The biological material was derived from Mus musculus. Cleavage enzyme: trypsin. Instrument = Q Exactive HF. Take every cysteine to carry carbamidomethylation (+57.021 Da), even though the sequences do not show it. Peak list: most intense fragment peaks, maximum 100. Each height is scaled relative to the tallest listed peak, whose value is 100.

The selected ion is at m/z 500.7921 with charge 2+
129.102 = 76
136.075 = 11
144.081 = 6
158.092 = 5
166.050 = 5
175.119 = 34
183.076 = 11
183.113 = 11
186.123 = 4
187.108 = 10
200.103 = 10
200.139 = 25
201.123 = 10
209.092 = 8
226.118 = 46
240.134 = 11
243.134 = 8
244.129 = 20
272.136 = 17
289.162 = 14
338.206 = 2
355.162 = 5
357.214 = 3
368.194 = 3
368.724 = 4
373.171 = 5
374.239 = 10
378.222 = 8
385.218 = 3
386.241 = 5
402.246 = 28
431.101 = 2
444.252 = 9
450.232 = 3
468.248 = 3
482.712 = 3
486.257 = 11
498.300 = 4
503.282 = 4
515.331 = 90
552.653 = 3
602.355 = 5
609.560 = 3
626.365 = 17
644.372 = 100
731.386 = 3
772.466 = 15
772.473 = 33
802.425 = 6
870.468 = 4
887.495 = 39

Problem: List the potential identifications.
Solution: IDKELINR
Estimated confidence: 99%

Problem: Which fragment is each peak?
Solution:
158.092,y(1)-NH3
175.119,y(1)
201.123,a(2)
243.134,internal EL
244.129,internal DK
272.136,y(2)-NH3
289.162,y(2)
355.162,internal DKE-H2O
357.214,b(3)
373.171,internal DKE
378.222,y(6)-NH3^2
385.218,y(3)-NH3
402.246,y(3)
444.252,y(7)^2
468.248,b(4)-H2O
486.257,b(4)
498.300,y(4)-NH3
515.331,y(4)
626.365,y(5)-H2O
644.372,y(5)
772.466,y(6)
870.468,y(7)-NH3
887.495,y(7)